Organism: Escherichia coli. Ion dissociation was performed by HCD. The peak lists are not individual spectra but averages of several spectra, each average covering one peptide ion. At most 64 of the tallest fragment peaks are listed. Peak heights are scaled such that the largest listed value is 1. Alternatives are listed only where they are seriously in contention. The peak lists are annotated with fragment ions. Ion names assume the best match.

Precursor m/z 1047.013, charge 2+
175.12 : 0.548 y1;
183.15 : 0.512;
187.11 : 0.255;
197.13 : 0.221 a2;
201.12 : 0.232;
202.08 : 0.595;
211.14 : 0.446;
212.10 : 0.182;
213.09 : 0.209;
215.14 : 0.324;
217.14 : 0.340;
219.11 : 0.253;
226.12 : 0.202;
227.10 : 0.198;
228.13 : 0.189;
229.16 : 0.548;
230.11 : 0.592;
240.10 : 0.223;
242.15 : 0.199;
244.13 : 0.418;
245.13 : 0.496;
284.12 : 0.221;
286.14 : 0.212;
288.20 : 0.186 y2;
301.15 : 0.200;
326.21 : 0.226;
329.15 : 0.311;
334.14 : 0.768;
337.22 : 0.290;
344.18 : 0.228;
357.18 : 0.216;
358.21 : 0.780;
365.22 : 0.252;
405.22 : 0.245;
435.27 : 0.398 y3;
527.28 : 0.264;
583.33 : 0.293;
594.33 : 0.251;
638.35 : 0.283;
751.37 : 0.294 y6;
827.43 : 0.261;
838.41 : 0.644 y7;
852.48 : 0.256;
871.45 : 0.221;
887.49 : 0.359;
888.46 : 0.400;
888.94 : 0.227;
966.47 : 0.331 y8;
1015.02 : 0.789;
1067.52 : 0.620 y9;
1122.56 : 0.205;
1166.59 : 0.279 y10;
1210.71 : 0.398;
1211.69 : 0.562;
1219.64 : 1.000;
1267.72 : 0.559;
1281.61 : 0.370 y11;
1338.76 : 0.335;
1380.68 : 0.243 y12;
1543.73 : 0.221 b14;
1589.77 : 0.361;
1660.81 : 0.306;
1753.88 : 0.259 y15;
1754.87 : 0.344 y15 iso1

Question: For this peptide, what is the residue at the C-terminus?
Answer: That is arginine (R).

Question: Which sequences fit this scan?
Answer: Q[Gln->pyro-Glu]LDPIYVDVTQSSNDFLR [confident]

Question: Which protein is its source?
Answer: Multidrug efflux pump subunit AcrA (acrA, P0AE06), residues 208 to 225.